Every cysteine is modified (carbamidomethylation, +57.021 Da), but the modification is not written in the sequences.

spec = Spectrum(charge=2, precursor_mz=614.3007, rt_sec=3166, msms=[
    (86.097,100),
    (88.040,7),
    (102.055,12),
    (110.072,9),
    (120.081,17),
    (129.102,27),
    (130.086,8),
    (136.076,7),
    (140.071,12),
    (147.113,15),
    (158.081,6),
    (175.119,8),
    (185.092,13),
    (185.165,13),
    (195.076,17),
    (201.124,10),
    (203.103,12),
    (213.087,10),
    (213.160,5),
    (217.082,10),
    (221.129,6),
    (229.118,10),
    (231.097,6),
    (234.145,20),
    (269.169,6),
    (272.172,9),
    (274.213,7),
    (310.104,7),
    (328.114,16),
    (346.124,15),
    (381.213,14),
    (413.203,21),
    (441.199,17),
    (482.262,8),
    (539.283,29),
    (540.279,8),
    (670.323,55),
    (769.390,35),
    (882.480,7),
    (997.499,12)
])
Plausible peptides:
* ETDLVMGTFSK (99%)
Modified residues: none; Precursor error: +1.3 ppm; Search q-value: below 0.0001; Protein's organism: Myxococcus xanthus; Precursor neutral mass: 1226.587 Da; Stretches of unproven order: E1-T2
Labelled peaks: 147.113: y1, 234.145: y2, 381.213: y3, 482.262: y4, 539.283: y5, 670.323: y6, 769.390: y7, 882.480: y8, 997.499: y9, 231.097: b2, 346.124: b3, 129.102: y1-H2O, 130.086: y1-NH3, 213.087: b2-H2O, 328.114: b3-H2O, 441.199: b4-H2O, 102.055: a1, 203.103: a2, 185.165: int(LV-CO), 201.124: int(DL-CO), 213.160: int(LV), 217.082: int(TD), 229.118: int(DL), 86.097: immonium L/I, 88.040: immonium D, 120.081: immonium F

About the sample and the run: Sample organism: Myxococcus xanthus DK 1622. Conditions of this sample: strain: DK1622 derivative. Digest: trypsin. Measured on Q Exactive.